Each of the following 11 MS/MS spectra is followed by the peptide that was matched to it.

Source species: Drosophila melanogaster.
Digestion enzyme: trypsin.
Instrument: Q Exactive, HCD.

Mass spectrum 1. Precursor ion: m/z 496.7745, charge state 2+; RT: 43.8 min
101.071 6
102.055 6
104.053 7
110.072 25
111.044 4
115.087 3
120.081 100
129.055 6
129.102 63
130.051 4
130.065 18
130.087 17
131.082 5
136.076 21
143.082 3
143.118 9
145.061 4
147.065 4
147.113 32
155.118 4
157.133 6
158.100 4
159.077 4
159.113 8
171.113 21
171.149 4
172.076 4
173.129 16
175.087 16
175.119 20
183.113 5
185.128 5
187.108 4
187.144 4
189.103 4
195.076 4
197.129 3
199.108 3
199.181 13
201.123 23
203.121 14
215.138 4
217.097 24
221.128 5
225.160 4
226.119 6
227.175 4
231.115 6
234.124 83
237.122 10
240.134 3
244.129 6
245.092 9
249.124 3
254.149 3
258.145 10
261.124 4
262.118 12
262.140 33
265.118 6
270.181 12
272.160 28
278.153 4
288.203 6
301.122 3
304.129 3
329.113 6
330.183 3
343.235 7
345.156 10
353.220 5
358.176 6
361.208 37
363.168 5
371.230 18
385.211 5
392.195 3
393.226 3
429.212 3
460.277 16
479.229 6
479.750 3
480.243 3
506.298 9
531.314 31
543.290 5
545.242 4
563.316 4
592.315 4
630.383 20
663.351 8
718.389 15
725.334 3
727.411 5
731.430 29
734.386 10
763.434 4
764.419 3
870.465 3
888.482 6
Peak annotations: 120.081 is imm. F | 129.102 is y1-H2O | 130.087 is y1-NH3 | 147.113 is y1 | 234.124 is a2 | 244.129 is y2-H2O | 245.092 is b2-NH3 | 254.149 is internal-TVA-H2O | 262.118 is b2 | 262.140 is y2 | 270.181 is internal-VAV | 272.160 is internal-TVA | 345.156 is b3-H2O | 361.208 is y3 | 363.168 is b3 | 371.230 is internal-TVAV | 385.211 is internal-AVVD | 460.277 is y4 | 531.314 is y5 | 630.383 is y6 | 731.430 is y7
Interpretation: NFTVAVVDK [almost certain, 99%]

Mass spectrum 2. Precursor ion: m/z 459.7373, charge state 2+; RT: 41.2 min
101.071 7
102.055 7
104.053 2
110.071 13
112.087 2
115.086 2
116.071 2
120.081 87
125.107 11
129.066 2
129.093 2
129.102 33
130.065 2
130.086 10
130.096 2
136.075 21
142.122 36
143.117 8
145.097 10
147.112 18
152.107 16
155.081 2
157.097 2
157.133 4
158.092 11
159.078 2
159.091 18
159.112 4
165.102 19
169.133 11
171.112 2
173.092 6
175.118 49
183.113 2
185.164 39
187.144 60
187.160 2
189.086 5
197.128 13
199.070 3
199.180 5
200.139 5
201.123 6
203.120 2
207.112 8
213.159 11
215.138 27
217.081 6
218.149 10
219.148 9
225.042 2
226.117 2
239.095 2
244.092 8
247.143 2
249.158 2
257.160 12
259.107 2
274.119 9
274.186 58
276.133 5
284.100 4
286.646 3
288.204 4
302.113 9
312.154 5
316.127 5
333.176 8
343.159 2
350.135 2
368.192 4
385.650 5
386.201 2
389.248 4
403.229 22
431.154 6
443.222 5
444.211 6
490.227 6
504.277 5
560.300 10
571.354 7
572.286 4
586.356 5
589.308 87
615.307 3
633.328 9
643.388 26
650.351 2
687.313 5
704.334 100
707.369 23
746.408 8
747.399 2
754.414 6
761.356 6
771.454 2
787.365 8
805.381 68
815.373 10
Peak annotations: 102.055 is imm. E | 112.087 is imm. R-NH3 | 158.092 is y1-NH3 | 159.091 is imm. W | 175.118 is y1 | 187.144 is a2 | 189.086 is internal-TD-CO | 197.128 is b2-H2O | 199.070 is internal-TD-H2O | 215.138 is b2 | 217.081 is internal-TD | 257.160 is y2-NH3 | 274.119 is internal-DW-CO | 274.186 is y2 | 286.646 is y4-NH3^2 | 302.113 is internal-DW | 312.154 is b3-H2O | 316.127 is internal-WE | 386.201 is y3-NH3 | 403.229 is y3 | 431.154 is internal-DWE | 572.286 is y4-NH3 | 589.308 is y4 | 687.313 is y5-NH3 | 704.334 is y5 | 787.365 is y6-H2O | 805.381 is y6
Interpretation: LTDWEVR [almost certain, 99%]

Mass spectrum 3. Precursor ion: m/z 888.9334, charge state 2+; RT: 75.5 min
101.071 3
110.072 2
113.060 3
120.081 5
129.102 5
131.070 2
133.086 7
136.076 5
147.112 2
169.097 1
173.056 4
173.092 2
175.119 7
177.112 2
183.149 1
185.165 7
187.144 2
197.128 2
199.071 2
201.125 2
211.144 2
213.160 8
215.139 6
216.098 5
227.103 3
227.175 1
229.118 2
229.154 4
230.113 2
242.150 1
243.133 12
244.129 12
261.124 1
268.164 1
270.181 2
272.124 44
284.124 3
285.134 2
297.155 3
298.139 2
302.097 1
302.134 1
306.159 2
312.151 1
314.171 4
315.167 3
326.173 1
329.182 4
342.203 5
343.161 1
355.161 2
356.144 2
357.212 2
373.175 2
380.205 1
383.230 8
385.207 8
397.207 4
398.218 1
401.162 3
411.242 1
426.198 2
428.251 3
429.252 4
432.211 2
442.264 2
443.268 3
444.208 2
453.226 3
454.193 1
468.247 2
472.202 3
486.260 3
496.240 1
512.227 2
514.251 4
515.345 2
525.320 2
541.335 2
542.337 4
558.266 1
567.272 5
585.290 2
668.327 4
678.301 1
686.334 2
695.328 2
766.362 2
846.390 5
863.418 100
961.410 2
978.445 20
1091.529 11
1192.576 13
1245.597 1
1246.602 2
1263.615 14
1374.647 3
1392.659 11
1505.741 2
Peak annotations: 101.071 is imm. Q | 120.081 is imm. F | 169.097 is internal-PA | 173.056 is b2 | 173.092 is internal-AT | 175.119 is y1 | 185.165 is internal-VI-CO | 187.144 is internal-TL-CO | 197.128 is internal-TL-H2O | 201.125 is internal-LD-CO | 213.160 is internal-VI | 215.139 is internal-TL | 229.118 is internal-LD | 243.133 is internal-IE | 244.129 is a3 | 270.181 is internal-GVI | 272.124 is b3 | 284.124 is internal-DPA | 297.155 is internal-PAQ | 302.134 is internal-EAT | 306.159 is y2 | 314.171 is internal-IEA | 326.173 is internal-LDP | 342.203 is internal-VIE | 357.212 is a4 | 385.207 is b4 | 397.207 is internal-LDPA | 453.226 is y3 | 496.240 is b5-H2O | 514.251 is b5 | 558.266 is internal-PAQNF | 567.272 is y4 | 585.290 is b6 | 668.327 is b7-H2O | 678.301 is y5-NH3 | 686.334 is b7 | 695.328 is y5 | 766.362 is y6 | 846.390 is y7-NH3 | 863.418 is y7 | 961.410 is y8-NH3 | 978.445 is y8 | 1091.529 is y9 | 1192.576 is y10 | 1245.597 is y11-H2O | 1246.602 is y11-H2O 13C | 1263.615 is y11 | 1374.647 is y12-H2O | 1392.659 is y12 | 1505.741 is y13
Interpretation: DGVIEATLDPAQNFMR [almost certain, 99%]

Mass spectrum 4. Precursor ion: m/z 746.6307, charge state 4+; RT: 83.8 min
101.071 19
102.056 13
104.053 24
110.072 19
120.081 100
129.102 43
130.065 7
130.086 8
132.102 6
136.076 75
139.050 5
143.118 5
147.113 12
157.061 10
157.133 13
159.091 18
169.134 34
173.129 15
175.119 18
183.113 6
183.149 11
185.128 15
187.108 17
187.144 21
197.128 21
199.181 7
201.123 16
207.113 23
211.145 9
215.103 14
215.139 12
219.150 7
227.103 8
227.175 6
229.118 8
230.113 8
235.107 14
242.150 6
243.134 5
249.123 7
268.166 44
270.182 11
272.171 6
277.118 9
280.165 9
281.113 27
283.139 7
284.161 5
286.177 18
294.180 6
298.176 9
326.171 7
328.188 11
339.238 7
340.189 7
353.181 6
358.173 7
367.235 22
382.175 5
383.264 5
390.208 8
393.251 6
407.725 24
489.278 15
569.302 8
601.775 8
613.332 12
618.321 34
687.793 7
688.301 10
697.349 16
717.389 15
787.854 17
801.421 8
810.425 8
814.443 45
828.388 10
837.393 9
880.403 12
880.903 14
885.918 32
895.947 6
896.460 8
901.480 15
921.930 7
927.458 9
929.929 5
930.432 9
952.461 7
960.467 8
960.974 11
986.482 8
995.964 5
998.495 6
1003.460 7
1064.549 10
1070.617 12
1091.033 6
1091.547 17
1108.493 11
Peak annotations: 102.056 is imm. E | 110.072 is imm. H | 136.076 is imm. Y | 159.091 is imm. W | 175.119 is y1 | 284.161 is internal-SPV | 326.171 is internal-PVE | 328.188 is internal-VEV | 390.208 is y3 | 407.725 is y7^2 | 489.278 is y4 | 618.321 is y5 | 717.389 is y6 | 801.421 is b13-H2O^2 | 810.425 is b13^2 | 814.443 is y7 | 901.480 is y8 | 952.461 is y24^3
Interpretation: KIELWVEIHELNDNGEYSPVEVTNR [highly likely, 90%]

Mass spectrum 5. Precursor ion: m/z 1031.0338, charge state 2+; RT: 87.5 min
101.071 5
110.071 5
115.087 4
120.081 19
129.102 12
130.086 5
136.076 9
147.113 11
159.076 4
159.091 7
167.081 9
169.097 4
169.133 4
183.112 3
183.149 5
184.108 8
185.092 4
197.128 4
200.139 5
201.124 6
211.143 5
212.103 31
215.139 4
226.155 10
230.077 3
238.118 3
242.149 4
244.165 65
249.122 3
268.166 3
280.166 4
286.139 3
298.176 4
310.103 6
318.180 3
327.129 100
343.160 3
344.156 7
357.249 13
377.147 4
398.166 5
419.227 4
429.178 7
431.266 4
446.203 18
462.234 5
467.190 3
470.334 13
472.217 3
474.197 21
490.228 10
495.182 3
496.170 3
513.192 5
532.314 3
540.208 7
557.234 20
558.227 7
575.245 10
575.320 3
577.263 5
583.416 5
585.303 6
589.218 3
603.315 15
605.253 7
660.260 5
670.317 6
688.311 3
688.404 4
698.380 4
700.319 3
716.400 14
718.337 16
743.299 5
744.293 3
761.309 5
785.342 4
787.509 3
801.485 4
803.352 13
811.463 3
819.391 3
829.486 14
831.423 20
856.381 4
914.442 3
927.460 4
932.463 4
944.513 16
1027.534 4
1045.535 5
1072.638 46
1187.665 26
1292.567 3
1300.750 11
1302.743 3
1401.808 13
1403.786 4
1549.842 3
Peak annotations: 120.081 is imm. F | 129.102 is y1-H2O | 130.086 is y1-NH3 | 147.113 is y1 | 159.076 is a2 | 226.155 is y2-H2O | 244.165 is y2 | 286.139 is internal-PST | 318.180 is internal-GFI | 327.129 is internal-PND | 343.160 is internal-PSTG | 357.249 is y3 | 377.147 is internal-NDF | 398.166 is b4 | 419.227 is internal-TGFI | 431.266 is internal-GFIL | 470.334 is y4 | 474.197 is internal-PNDF | 490.228 is internal-PSTGF | 495.182 is b5-H2O | 496.170 is b5-NH3 | 513.192 is b5 | 575.245 is internal-PNDFT | 583.416 is y5 | 603.315 is internal-PSTGFI | 660.260 is b6 | 743.299 is b7-H2O | 761.309 is b7 | 787.509 is y7 | 856.381 is b8-H2O | 1072.638 is y10 | 1187.665 is y11 | 1300.750 is y12 | 1401.808 is y13
Interpretation: DAPNDFTIDPSTGFILLPK [almost certain, 99%]

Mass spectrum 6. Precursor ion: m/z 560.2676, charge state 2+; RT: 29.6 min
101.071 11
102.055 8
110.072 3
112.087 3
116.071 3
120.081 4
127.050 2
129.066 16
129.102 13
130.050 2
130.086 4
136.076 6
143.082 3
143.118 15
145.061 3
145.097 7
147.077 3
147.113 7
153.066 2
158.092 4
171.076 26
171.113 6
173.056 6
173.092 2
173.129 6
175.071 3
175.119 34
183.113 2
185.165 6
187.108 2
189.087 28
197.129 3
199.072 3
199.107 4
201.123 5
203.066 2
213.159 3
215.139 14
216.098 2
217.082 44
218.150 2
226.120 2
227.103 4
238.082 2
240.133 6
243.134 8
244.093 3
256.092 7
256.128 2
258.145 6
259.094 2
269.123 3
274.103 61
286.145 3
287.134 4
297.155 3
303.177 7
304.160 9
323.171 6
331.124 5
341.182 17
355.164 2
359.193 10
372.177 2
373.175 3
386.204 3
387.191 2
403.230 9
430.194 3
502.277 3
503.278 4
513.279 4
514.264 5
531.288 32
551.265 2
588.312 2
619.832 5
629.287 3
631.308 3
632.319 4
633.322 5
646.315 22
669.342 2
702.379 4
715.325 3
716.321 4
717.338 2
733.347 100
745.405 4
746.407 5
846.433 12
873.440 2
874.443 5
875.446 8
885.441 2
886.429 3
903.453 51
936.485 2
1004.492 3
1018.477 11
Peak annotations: 101.071 is imm. Q | 102.055 is imm. E | 112.087 is imm. R-NH3 | 143.118 is internal-GL-CO | 145.061 is internal-DG-CO | 158.092 is y1-NH3 | 171.113 is internal-GL | 173.056 is internal-DG | 173.129 is internal-LS-CO | 175.071 is internal-SD-CO | 175.119 is y1 | 183.113 is internal-LS-H2O | 189.087 is a2 | 199.072 is b2-H2O | 201.123 is internal-LS | 203.066 is internal-SD | 216.098 is internal-DQ-CO | 217.082 is b2 | 240.133 is internal-GLS-H2O | 244.093 is internal-DQ | 256.092 is b3-H2O | 258.145 is internal-GLS | 274.103 is b3 | 287.134 is y2-NH3 | 304.160 is y2 | 331.124 is internal-SDQ | 359.193 is a4 | 373.175 is internal-DGLS | 386.204 is y3-NH3 | 387.191 is b4 | 403.230 is y3 | 430.194 is internal-SDQV | 513.279 is y4-H2O | 514.264 is y4-NH3 | 531.288 is y4 | 551.265 is precursor-H2O^2 | 629.287 is y5-NH3 | 646.315 is y5 | 716.321 is y6-NH3 | 733.347 is y6 | 846.433 is y7 | 885.441 is y8-H2O | 886.429 is y8-NH3 | 903.453 is y8 | 1018.477 is y9
Interpretation: TDGLSDQVER [almost certain, 99%]

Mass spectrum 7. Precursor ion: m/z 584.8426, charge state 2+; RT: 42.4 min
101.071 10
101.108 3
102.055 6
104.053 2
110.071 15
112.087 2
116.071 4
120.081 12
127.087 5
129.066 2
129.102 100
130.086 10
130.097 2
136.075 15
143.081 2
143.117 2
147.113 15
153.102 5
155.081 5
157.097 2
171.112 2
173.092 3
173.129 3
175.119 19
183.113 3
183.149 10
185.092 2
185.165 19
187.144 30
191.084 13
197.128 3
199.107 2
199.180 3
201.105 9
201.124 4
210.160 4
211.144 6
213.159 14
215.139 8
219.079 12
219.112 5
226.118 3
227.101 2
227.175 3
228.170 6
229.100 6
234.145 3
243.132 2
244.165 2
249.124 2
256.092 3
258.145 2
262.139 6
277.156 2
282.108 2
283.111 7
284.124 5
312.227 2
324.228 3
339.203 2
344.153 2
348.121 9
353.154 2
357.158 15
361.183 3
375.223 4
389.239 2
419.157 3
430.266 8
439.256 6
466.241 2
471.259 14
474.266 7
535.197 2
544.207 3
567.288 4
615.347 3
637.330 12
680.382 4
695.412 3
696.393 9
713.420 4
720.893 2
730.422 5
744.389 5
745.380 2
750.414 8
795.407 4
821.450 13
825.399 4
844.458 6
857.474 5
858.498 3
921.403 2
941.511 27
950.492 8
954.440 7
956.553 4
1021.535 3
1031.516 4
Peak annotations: 101.071 is imm. Q | 101.108 is a1 | 104.053 is imm. M | 129.102 is y1-H2O | 130.086 is y1-NH3 | 147.113 is y1 | 210.160 is b2-H2O | 211.144 is b2-NH3 | 228.170 is b2 | 262.139 is y2 | 375.223 is y3 | 471.259 is y8^2 | 695.412 is y6-H2O | 696.393 is y6-NH3 | 713.420 is y6 | 844.458 is y7 | 941.511 is y8
Interpretation: KVPMQPLLDK [almost certain, 99%]

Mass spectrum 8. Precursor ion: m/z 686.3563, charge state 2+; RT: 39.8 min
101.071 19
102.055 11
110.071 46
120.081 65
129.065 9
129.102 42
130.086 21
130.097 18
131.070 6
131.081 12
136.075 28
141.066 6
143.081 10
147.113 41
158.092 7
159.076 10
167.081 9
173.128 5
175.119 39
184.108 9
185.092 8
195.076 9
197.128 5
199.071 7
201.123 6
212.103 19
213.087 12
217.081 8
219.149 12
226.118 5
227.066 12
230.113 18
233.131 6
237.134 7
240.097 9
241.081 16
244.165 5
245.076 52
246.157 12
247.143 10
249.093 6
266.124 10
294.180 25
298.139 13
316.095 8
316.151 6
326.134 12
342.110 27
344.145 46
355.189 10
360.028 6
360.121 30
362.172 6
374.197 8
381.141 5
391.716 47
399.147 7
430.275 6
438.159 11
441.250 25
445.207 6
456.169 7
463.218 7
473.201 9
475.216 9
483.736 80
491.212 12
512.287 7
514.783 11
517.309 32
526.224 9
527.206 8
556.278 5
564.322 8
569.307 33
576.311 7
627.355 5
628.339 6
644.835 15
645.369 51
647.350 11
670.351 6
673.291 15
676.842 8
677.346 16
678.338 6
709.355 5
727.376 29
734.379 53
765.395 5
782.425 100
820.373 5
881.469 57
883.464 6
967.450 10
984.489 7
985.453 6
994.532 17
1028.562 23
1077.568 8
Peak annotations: 101.071 is imm. Q | 102.055 is a1 | 110.071 is imm. H | 120.081 is imm. F | 158.092 is y1-NH3 | 175.119 is y1 | 217.081 is a2 | 227.066 is b2-H2O | 245.076 is b2 | 246.157 is y2 | 316.151 is a3 | 326.134 is b3-H2O | 344.145 is b3 | 362.172 is internal-DVF | 391.716 is y7^2 | 430.275 is y4 | 441.250 is y8^2 | 463.218 is a4 | 473.201 is b4-H2O | 491.212 is b4 | 514.783 is y9^2 | 517.309 is y5 | 564.322 is y10^2 | 627.355 is y6-H2O | 628.339 is y6-NH3 | 645.369 is y6 | 677.346 is precursor-H2O^2 | 765.395 is y7-NH3 | 782.425 is y7 | 1028.562 is y9
Interpretation: EDVFVHQSAIAR [almost certain, 99%]

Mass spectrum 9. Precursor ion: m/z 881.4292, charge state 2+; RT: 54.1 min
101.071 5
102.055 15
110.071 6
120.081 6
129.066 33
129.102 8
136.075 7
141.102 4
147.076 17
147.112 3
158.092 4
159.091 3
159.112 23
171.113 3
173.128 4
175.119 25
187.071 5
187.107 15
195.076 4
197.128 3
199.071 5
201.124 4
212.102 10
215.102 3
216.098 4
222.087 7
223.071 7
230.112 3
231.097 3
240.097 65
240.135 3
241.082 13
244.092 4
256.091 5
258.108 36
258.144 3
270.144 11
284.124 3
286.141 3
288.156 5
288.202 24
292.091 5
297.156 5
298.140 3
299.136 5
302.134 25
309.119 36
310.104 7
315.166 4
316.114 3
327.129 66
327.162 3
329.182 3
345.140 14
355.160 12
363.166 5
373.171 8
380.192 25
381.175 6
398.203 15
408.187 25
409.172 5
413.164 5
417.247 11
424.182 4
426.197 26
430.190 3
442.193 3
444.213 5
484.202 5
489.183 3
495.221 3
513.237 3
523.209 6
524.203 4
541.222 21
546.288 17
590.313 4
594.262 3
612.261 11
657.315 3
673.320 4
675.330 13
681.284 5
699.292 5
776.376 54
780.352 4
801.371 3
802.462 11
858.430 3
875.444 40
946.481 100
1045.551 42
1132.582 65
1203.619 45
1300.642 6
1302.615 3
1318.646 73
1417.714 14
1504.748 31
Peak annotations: 101.071 is imm. Q | 102.055 is a1 | 158.092 is y1-NH3 | 159.112 is internal-SV-CO | 171.113 is internal-VA | 173.128 is internal-VT-CO | 175.119 is y1 | 187.071 is internal-DA | 187.107 is internal-SV | 201.124 is internal-VT | 215.102 is internal-VD | 216.098 is internal-QS | 230.112 is a2 | 231.097 is internal-TE | 240.097 is b2-H2O | 240.135 is internal-ASV-H2O | 241.082 is b2-NH3 | 258.108 is b2 | 258.144 is internal-ASV | 284.124 is internal-SVD-H2O | 286.141 is internal-VDA | 288.202 is y2 | 297.156 is internal-QSV-H2O | 302.134 is internal-SVD | 315.166 is internal-QSV | 327.129 is b3-H2O | 329.182 is internal-ASVA | 345.140 is b3 | 373.171 is internal-SVDA | 417.247 is y3 | 426.197 is b4-H2O | 430.190 is internal-QSVD | 489.183 is internal-TEEE | 541.222 is b5-H2O | 546.288 is y4 | 612.261 is b6-H2O | 657.315 is y5-H2O | 675.330 is y5 | 699.292 is b7-H2O | 776.376 is y6 | 875.444 is y7 | 946.481 is y8 | 1045.551 is y9 | 1132.582 is y10 | 1203.619 is y11 | 1300.642 is y12-H2O | 1318.646 is y12 | 1417.714 is y13 | 1504.748 is y14
Interpretation: EQSVDASVAVTEEELR [almost certain, 99%]

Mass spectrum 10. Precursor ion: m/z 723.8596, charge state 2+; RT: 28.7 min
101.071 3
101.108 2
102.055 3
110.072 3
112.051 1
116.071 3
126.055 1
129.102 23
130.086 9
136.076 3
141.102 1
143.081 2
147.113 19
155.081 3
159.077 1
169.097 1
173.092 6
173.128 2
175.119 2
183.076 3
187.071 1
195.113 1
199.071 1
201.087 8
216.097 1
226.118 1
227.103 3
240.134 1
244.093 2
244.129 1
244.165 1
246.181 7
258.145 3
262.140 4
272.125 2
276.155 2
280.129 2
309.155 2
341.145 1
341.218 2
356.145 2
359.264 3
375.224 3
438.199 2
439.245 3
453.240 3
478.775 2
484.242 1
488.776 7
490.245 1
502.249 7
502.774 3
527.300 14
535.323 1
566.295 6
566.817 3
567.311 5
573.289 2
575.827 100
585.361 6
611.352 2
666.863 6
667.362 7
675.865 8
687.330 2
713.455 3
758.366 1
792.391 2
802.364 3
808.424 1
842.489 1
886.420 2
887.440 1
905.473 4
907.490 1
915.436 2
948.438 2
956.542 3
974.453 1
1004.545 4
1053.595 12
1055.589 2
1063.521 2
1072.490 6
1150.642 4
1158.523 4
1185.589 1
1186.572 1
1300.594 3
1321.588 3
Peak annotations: 101.071 is imm. Q | 101.108 is imm. K | 102.055 is imm. E | 129.102 is y1-H2O | 130.086 is y1-NH3 | 147.113 is y1 | 244.129 is y2-H2O | 262.140 is y2 | 375.224 is y3 | 490.245 is y4 | 758.366 is b6 | 886.420 is b7 | 1072.490 is b9 | 1300.594 is b11
Interpretation: LREETEQADLDK [highly likely, 90%]

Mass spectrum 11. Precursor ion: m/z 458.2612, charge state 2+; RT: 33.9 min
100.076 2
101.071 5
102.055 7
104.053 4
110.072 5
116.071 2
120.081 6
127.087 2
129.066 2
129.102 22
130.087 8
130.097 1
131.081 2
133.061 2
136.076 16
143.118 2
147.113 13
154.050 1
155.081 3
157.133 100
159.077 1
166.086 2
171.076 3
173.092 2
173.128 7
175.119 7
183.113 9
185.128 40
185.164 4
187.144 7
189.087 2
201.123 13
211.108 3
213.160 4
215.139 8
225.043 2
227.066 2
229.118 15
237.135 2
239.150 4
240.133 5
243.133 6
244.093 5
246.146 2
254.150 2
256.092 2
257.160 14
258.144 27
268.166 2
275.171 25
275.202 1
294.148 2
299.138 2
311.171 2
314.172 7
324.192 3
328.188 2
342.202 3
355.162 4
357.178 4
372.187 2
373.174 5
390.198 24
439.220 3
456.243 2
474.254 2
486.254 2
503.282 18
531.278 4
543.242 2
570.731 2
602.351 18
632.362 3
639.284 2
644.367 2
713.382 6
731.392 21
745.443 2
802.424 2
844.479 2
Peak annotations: 101.071 is imm. Q | 102.055 is imm. E | 129.102 is y1-H2O | 130.087 is y1-NH3 | 147.113 is y1 | 157.133 is a2 | 185.128 is b2 | 185.164 is internal-VI-CO | 201.123 is internal-EV-CO | 211.108 is internal-EV-H2O | 213.160 is internal-VI | 215.139 is internal-LE-CO | 229.118 is internal-EV | 243.133 is internal-LE | 244.093 is internal-DQ | 257.160 is y2-H2O | 258.144 is y2-NH3 | 275.171 is y2 | 314.172 is b3 | 324.192 is internal-LEV-H2O | 328.188 is internal-VID | 342.202 is internal-LEV | 357.178 is internal-IDQ | 372.187 is y3-H2O | 373.174 is y3-NH3 | 390.198 is y3 | 456.243 is internal-VIDQ | 486.254 is y4-NH3 | 503.282 is y4 | 602.351 is y5 | 713.382 is y6-H2O | 731.392 is y6 | 844.479 is y7
Interpretation: ALEVIDQK [almost certain, 99%]